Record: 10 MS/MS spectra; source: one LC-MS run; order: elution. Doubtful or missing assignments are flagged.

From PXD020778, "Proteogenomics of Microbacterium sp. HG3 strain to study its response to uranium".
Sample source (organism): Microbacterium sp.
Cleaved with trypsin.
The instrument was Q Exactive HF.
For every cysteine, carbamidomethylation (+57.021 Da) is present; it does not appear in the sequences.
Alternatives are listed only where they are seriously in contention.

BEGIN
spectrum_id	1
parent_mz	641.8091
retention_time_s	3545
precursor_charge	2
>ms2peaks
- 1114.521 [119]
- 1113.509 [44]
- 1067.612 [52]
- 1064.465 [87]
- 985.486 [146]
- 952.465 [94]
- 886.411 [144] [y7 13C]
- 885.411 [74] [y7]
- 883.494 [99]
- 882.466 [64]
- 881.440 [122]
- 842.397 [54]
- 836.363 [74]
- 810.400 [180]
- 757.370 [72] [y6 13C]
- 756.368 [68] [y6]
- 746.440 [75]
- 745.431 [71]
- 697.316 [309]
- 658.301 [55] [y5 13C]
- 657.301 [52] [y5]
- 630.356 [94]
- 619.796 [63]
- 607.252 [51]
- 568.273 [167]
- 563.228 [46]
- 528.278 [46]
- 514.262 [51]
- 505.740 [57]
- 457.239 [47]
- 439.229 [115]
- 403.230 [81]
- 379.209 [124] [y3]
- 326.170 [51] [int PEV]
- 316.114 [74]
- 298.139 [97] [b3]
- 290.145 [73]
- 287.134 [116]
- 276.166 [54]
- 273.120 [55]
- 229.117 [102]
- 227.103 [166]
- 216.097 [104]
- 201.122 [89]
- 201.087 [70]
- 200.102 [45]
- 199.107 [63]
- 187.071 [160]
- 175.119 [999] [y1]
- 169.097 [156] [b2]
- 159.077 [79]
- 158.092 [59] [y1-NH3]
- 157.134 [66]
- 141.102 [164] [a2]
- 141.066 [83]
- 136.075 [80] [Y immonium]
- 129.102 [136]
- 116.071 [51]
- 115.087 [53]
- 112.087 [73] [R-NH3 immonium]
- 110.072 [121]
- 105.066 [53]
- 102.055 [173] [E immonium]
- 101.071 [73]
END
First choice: APEVEVYDFGR as its M+1 isotope
Posterior probability: 99%
Mods: none | Theoretical neutral mass: 1280.6037 Da | Stretches of unproven order: A1-P2, Y7-D8, F9-G10

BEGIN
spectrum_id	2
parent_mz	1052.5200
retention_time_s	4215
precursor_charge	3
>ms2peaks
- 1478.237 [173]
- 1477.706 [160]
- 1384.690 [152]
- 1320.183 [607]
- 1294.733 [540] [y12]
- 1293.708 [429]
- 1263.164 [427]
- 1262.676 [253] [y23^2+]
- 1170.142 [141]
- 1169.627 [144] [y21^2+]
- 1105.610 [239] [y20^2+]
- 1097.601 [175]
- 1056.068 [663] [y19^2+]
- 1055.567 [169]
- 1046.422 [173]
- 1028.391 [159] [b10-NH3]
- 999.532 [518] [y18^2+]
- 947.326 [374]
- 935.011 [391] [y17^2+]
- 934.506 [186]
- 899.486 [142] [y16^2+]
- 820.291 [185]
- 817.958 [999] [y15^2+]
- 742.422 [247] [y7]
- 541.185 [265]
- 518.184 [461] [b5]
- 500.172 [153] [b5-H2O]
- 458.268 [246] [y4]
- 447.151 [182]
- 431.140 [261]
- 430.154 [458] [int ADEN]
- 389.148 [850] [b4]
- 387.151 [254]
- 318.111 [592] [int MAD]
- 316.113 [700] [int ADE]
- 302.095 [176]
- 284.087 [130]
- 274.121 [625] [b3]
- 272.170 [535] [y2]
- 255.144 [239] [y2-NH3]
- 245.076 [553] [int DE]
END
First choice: AMADENGEQVLEAYPSRPVQVQ(+0.98)GLNSVPR
Posterior probability: 45%
Alternative assignments: AMADENGEQVLEAYPSRPVQ(+0.98)VQGLNSVPR - 40%
These differ only in where the modification sits.
Protein: Translation initiation factor IF-2 (infB, A0AAJ5SH03)

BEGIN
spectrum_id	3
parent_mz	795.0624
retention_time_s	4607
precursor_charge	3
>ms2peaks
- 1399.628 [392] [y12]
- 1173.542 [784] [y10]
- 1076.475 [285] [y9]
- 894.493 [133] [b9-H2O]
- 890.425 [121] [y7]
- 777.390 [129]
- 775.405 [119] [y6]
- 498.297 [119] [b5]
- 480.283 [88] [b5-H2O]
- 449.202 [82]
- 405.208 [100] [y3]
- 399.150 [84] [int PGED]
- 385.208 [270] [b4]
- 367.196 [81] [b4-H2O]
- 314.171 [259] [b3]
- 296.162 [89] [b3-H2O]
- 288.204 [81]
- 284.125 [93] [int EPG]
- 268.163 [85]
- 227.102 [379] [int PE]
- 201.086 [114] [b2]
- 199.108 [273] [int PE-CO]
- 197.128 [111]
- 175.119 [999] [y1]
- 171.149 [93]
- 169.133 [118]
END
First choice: EAIALIEATAPEPGEDQELTER as its M+1 isotope
Posterior probability: 99%
Mods: none | Theoretical neutral mass: 2381.1598 Da | Stretches of unproven order: E1-A2, I6-A10, P11-E12, G14-E15, Q17-L19, T20-E21

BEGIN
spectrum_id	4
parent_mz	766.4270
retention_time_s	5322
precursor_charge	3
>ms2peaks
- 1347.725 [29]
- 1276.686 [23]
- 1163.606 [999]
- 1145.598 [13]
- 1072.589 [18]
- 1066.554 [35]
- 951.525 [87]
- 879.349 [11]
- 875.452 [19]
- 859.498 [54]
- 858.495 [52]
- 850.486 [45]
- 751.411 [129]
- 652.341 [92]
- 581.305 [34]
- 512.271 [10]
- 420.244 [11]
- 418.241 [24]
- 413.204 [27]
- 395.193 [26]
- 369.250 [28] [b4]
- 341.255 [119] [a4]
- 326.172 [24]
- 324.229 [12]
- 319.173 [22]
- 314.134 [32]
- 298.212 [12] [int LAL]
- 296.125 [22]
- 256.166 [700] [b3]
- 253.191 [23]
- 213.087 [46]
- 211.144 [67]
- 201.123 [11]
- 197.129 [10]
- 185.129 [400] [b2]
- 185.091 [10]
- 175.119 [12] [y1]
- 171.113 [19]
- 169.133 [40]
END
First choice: ALALGESDVSAGELLGARILGAGR as its M+1 isotope
Posterior probability: 55%
Alternative assignments: PDLSVLARVRASSSLLGPSESR - 15%
More than one peptide fits the precursor and some of the fragments.

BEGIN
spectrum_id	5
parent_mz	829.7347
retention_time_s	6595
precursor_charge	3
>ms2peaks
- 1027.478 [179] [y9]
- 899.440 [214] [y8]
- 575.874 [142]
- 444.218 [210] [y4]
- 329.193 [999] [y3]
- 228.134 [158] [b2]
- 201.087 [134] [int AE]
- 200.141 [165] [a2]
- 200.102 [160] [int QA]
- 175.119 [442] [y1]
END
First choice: QVTAELGELFDAWQAQQQN(+0.98)GPR
Posterior probability: 90%
Mods: deamidation on N19 | Theoretical neutral mass: 2486.1826 Da | Stretches of unproven order: Q1-V2, T3-W13, A15-Q18, G20-P21

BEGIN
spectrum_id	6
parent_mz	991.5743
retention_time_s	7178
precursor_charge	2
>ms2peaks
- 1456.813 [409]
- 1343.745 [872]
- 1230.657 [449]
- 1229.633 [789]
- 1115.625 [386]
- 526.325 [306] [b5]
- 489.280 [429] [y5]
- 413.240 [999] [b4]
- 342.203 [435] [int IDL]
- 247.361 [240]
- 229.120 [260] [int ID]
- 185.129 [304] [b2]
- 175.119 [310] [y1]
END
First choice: IAIDLLLDQEVGIVSLGGR as its M+1 isotope
Posterior probability: 90%
Mods: none | Theoretical neutral mass: 1980.1255 Da | Stretches of unproven order: I1-A2, I3-D4, L6-V14, S15-G18

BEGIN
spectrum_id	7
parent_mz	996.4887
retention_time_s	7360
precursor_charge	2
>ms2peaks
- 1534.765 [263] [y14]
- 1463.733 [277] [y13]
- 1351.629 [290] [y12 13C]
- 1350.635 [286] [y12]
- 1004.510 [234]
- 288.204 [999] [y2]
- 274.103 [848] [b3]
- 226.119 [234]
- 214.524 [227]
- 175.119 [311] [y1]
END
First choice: SDALAALTDEGMQ(+0.98)ALTDLR
Posterior probability: 45%
Alternative assignments: SDALAALTDEGMQALTDLR as its M+1 isotope - 5%
Deamidation and a 13C precursor both add about 1 Da.

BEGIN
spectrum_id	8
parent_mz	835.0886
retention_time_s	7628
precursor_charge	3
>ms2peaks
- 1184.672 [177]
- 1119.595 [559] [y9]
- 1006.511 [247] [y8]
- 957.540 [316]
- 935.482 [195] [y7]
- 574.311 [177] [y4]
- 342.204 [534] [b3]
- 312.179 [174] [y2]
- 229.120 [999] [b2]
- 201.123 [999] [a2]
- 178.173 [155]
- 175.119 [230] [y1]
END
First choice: DILAGVEAEDDAAILAFDVYVHR as its M+1 isotope
Posterior probability: 90%
Mods: none | Theoretical neutral mass: 2501.2438 Da | Stretches of unproven order: D1-I2, A4-I14, F17-V19, Y20-V21

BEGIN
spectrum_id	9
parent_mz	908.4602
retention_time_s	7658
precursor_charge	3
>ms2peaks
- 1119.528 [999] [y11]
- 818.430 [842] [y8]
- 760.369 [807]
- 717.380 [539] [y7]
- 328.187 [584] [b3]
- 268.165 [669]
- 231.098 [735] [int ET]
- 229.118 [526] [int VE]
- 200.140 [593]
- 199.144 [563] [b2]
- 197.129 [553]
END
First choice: VVEVLETLDYLTEVDGETALTEAGR as its M+1 isotope
Posterior probability: 60%

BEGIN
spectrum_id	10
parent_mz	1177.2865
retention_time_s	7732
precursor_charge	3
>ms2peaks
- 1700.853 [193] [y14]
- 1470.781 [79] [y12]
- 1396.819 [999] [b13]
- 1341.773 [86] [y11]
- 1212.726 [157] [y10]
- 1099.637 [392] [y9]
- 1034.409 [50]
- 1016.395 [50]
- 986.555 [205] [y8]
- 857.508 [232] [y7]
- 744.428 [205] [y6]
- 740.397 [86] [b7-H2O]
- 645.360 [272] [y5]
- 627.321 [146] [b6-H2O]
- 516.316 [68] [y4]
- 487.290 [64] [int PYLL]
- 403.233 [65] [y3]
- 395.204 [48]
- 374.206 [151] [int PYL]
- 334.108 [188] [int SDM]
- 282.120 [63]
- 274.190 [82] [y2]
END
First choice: Q(+0.98)VGVPYLLVALNKSDMVDDEEILELVELEVR as its M+1 isotope
Posterior probability: 40%
Alternative assignments: QVGVPYLLVALN(+0.98)KSDMVDDEEILELVELEVR as its M+1 isotope - 35%; QVGVPYLLVALNKSDMVDDEEILELVELEVR as its M+2 isotope - 10%
Deamidation and a 13C precursor both add about 1 Da.